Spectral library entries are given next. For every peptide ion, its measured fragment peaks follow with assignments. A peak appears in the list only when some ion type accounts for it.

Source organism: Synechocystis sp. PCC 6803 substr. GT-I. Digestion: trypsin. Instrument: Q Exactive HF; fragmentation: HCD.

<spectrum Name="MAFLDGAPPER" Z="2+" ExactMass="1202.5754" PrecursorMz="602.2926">
<mzs>84.045 86.097 104.053 120.081 175.090 175.119 203.085 226.119 350.154 498.267 551.294 626.326 741.354 854.438 1001.506</mzs>
<intensities>3 50 4 100 7 12 12 2 7 11 10 11 15 8 3</intensities>
<label>"imm(E-H2O)" "imm(L/I)" "imm(M)" "imm(F)" "a2" "y1" "b2" "internal-GAP" "b3" "y4" "y5-H2O" "y6" "y7" "y8" "y9"</label>
</spectrum>
Confidence in the match: firm, 99%

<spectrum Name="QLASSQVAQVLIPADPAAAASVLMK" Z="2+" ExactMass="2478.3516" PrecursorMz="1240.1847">
<mzs>214.119 242.150 313.187 382.208 383.192 452.213 577.339 597.300 598.284 615.312 648.375 696.367 697.353 714.378 719.414 768.389 785.415 896.451 913.474 958.540 994.532 995.521 1012.543 1073.569 1107.618 1108.604 1125.627 1220.703 1354.741 1467.825 1566.895 1677.928 1694.950 1765.992</mzs>
<intensities>17 9 8 8 9 10 11 9 11 13 13 11 33 22 11 17 19 10 22 100 11 32 33 12 10 11 32 12 49 65 26 9 12 31</intensities>
<label>"internal-AAA" "b2" "b3" "b4-H2O" "b4-NH3" "internal-PADPA" "y5" "b6-H2O" "b6-NH3" "b6" "y6" "b7-H2O" "b7-NH3" "b7" "y7" "b8-NH3" "b8" "b9-NH3" "b9" "y10" "b10-H2O" "b10-NH3" "b10" "y11" "b11-H2O" "b11-NH3" "b11" "b12-H2O" "y14" "y15" "y16" "y17-NH3" "y17" "y18"</label>
</spectrum>
Confidence in the match: firm, 99%